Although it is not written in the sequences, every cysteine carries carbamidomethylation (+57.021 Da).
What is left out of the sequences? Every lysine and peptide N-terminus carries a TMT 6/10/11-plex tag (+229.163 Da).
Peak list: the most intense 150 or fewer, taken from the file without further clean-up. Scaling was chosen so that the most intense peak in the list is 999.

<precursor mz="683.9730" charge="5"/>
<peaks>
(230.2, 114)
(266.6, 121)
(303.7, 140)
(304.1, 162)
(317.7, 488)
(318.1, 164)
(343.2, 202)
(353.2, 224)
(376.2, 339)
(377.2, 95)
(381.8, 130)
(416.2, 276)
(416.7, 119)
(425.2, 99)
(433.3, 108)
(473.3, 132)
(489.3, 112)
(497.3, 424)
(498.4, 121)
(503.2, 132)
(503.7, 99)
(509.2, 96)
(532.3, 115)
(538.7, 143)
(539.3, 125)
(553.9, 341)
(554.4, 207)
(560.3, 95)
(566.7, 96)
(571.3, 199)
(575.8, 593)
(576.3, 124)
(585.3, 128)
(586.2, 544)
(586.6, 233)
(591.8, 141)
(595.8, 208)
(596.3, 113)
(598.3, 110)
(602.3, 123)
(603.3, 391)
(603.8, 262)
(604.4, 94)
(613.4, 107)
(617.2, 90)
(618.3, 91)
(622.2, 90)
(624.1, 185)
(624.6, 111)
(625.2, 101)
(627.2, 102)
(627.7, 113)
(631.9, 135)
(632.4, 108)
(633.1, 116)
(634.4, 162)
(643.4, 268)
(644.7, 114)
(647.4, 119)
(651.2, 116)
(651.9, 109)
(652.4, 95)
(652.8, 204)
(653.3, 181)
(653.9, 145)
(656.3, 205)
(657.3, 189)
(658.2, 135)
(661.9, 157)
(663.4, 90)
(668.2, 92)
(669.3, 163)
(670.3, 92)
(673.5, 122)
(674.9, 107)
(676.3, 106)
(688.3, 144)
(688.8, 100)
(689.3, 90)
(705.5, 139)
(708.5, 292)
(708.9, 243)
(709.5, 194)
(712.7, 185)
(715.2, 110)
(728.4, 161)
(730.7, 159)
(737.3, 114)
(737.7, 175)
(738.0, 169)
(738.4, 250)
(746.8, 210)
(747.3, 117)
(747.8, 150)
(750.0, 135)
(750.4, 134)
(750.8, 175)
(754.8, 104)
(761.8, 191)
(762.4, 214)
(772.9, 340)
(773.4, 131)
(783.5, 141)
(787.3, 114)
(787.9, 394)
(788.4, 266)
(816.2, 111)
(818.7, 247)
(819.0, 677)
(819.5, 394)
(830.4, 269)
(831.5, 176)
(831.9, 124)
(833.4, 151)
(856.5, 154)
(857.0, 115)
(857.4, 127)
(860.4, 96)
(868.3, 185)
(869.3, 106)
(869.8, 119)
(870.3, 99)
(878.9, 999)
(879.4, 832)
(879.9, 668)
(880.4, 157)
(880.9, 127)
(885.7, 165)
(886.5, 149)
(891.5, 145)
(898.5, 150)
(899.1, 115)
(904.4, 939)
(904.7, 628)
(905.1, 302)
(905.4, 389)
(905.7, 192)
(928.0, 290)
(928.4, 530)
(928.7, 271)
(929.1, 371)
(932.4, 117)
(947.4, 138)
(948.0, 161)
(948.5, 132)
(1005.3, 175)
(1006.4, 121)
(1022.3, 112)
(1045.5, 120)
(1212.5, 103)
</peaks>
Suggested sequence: LPGHAGSINEVAFHPDEPIIISASSDKR (confidence 0.50) or LPGHAGSINEVAFHPDEPIILSASSDKR (confidence 0.50)
Observed mass: 3414.829 Da
Peak assignments for the leading candidate: 317.7 -> b4++, 343.2 -> b1, 497.3 -> b3, 498.4 -> b3 M+1, 532.3 -> y2, 603.3 -> b10++ or y9++, 634.4 -> b4, 647.4 -> y3, 705.5 -> b5, 762.4 -> b6, 772.9 -> y12++, 819.0 -> y20+++, 878.9 -> b15++ or y14++, 904.7 -> y23+++, 928.4 -> y24+++

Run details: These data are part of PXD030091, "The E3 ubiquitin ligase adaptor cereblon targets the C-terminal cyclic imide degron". The study covers Homo sapiens and Bos taurus. The sample: strain: HEK293T; material: cells. Digest: trypsin. Acquisition details: instrument Orbitrap Fusion Lumos, fragmentation CID. Fragment m/z values are accurate only to about 0.5.